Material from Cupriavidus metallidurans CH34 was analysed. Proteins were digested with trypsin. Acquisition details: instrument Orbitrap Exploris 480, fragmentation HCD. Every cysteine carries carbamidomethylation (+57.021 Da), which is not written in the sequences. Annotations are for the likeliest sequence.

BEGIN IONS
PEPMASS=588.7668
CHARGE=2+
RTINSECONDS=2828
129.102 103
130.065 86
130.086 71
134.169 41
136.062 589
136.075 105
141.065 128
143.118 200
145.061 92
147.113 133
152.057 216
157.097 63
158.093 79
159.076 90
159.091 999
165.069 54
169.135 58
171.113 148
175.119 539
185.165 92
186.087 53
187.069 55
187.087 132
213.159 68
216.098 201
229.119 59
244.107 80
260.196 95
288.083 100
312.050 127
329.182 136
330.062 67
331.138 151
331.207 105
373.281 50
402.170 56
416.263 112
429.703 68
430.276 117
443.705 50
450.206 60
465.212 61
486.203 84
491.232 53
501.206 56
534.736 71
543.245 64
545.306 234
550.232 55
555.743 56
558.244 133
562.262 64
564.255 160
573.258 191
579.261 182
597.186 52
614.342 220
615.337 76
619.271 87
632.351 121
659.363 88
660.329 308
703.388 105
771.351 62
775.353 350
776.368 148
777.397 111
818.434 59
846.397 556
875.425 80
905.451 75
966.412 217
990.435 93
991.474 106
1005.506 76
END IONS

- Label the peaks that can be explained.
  {"145.061": "b2", "158.093": "y1-17", "159.091": "imm. W", "175.119": "y1", "331.138": "b3", "402.170": "b4", "416.263": "y4", "545.306": "y5", "660.329": "y6", "775.353": "y7", "846.397": "y8"}

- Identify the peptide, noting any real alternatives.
  SGWADN[Deamidated]EAGLR 0.99

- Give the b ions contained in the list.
  b2, b3 and b4.

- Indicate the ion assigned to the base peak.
  The ion observed at m/z 159.091 is imm. W. It represents the immonium ion of tryptophan.

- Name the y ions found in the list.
  y1, y4, y5, y6, y7 and y8.